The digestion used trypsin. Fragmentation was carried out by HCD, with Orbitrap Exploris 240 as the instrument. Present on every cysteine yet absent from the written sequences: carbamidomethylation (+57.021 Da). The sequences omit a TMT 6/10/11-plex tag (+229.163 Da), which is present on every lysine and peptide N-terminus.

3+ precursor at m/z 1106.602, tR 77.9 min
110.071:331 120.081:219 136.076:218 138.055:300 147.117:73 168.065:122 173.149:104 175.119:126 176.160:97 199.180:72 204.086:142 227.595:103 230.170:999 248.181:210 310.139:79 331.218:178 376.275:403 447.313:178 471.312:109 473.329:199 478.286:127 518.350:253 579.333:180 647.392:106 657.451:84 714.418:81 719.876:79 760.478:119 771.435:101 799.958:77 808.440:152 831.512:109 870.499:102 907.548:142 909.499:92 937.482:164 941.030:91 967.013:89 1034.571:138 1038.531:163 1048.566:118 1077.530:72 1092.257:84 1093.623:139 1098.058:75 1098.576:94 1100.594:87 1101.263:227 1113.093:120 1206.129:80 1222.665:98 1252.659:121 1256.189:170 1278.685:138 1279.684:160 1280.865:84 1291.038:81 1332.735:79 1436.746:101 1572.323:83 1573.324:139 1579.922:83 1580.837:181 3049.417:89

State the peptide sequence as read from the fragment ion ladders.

Precursor at m/z 1106.602 and 3+, hence neutral mass 3316.784 Da.

The y series goes from the C-terminus, and its starting value is water plus a proton (19.018):
y1 376.275: +357.257 = K(+229.16)
y2 447.313: +71.038 = A
y3 518.350: +71.037 = A
y4 647.392: +129.042 = E
y5 760.478: +113.086 = L/I
y6 907.548: +147.070 = F
y7 1093.623: +186.075 = W
y8 1222.665: +129.042 = E
y9 1579.922: +357.257 = K(+229.16)
Interval from the last y ion to the full peptide (MH+): 1737.87 = residues not identified by this step

We read the b series from the N-terminus, starting from a proton (1.007):
b1 331.218: +330.211 = T with the terminal +229.16
b2 478.286: +147.068 = F
b3 579.333: +101.047 = T
b5 808.440: +229.107 = possibly Q + T
b6 937.482: +129.042 = E
b7 1038.531: +101.049 = T
b9 1252.659: +214.128 = possibly L/I + T

The complement of y 1579.922 lies 486.22 from b 1252.659: residues not identified by this step

These steps get as far as TFT[gap 229.107]ET[gap 214.128][gap 486.22]KEWFLEAAK, leaving the gaps open. Any L could be I.

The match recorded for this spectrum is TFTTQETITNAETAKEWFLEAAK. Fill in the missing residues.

229.107: TQ, 229.106 by calculation
214.128: IT, 214.132 by calculation
486.22: NAETA, 486.207 by calculation
Peptide mass: 3316.780 Da (calculated).

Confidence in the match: very high
Explained peaks:
mz,ion
376.275,y1
447.313,y2
518.350,y3
647.392,y4
760.478,y5
907.548,y6
1093.623,y7
1222.665,y8
1579.922,y9
941.030,y12²⁺
331.218,b1
478.286,b2
579.333,b3
808.440,b5
937.482,b6
1038.531,b7
1252.659,b9
1048.566,b15²⁺
1113.093,b16²⁺
1206.129,b17²⁺
1100.594,prec-H2O³⁺
120.081,imm(F)
230.170,cleaved tag